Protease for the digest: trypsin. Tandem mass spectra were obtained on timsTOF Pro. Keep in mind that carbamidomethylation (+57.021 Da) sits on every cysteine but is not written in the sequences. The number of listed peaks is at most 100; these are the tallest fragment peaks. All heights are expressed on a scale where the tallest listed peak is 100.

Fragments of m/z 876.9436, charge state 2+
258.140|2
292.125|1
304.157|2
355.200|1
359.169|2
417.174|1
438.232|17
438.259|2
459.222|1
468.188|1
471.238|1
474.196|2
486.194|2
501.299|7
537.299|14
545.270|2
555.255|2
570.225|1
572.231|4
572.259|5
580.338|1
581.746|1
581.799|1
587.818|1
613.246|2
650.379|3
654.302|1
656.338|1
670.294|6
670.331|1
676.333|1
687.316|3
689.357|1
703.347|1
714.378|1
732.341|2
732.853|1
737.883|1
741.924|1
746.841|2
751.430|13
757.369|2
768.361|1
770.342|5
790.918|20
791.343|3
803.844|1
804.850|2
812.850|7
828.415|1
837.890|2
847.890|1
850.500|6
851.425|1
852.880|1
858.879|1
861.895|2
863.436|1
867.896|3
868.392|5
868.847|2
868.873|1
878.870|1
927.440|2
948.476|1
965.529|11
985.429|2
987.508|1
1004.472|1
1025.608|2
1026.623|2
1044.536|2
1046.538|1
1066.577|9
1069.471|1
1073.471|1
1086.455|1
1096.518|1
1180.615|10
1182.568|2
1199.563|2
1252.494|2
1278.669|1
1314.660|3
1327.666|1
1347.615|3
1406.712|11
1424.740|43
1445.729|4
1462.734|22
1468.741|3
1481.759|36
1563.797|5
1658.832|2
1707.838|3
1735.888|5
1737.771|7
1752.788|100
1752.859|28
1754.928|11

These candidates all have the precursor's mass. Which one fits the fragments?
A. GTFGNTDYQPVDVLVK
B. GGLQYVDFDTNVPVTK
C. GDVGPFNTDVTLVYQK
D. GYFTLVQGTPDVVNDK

Final answer: C, GDVGPFNTDVTLVYQK. Totals of matched b and y ions: 0 for A, 0 for B, 13 for C and 1 for D.

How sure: confident
Fragment annotation: 258.14: y2-NH3, 359.17: PFN internal, 438.23: y3, 537.30: y4, 555.26: b6-H2O, 581.80: y10-H2O++, 650.38: y5, 687.32: b7, 751.43: y6, 770.34: b8-H2O, 790.92: y14++, 850.50: y7, 965.53: y8, 985.43: b10-NH3, 1066.58: y9, 1086.46: b11-NH3, 1180.62: y10, 1199.56: b12-NH3, 1327.67: y11, 1406.71: y12-H2O, 1424.74: y12, 1481.76: y13, 1563.80: y14-NH3